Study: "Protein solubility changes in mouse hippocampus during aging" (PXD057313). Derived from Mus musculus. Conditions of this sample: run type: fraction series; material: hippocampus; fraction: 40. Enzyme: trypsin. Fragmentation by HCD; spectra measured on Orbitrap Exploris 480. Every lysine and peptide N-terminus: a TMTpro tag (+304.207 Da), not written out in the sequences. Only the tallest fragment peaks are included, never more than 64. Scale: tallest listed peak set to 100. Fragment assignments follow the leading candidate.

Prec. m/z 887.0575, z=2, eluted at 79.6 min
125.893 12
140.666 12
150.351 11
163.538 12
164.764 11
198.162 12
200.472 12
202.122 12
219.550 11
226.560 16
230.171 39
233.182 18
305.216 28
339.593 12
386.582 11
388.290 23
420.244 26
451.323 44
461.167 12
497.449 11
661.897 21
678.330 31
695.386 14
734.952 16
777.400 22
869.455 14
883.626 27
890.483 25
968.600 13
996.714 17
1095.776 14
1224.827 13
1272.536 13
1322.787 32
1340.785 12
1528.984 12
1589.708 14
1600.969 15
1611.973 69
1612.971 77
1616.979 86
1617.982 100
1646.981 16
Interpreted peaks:
305.216  tag ion
420.244  b(1)
451.323  y(1)
661.897  b(6)++
678.330  b(3)
777.400  b(4)
883.626  y(2)
890.483  b(5)
996.714  y(3)
1095.776  y(4)
1224.827  y(5)
1322.787  b(6)
Assignment: DEEVLKK - confident
Formula: C61[13C]21H140N12[15N]6O23
Theoretical neutral mass: 1772.0865 Da
Precursor mass error: +7.8 ppm
Share of listed intensity explained: 29%
Bond coverage: 6 of 6
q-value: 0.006
Source protein: Spliceosome RNA helicase Ddx39b (Ddx39b, Q9Z1N5)
Residues: 157-163
Species: Mus musculus
Stretches of unproven order: none